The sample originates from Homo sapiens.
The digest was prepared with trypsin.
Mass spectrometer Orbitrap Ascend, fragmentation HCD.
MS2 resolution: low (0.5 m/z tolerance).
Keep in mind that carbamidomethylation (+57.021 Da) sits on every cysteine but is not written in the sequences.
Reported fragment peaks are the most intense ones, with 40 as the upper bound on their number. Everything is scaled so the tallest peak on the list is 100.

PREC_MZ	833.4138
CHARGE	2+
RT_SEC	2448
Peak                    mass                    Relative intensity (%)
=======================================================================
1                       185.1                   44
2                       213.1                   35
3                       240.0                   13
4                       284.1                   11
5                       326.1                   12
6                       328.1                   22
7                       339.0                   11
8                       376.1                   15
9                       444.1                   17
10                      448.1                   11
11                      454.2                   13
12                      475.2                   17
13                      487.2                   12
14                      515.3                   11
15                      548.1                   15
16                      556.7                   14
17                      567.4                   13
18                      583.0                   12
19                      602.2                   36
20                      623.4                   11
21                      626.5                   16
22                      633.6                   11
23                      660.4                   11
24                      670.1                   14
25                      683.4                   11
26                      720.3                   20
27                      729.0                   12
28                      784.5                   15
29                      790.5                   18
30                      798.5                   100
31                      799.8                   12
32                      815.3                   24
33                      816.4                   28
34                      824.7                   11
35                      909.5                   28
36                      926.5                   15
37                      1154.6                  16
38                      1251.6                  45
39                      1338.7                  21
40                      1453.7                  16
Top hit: LVDSPDIQPVGTCEK[Label:13C(6)15N(2)]
Estimated probability: 0.99
Other candidates: none in contention
Elemental formula: C64[13C]6H116N16[15N]2O26S
Mass error: -2.4 ppm
Bonds covered: 9 of 14
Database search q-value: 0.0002
Organism: Homo sapiens
Precursor neutral mass: 1664.813 Da
Residues the ladder does not order: L1-V2, D6-I7, P9-V10, G11-T12, E14-K15
Marked peaks:
185.1  a2
213.1  b2
284.1  y2
328.1  b3
444.1  y3
602.2  y5
626.5  y11^2
670.1  y12^2
798.5  y7
824.7  p-H2O^2
926.5  y8
1154.6  y10
1251.6  y11
1338.7  y12
1453.7  y13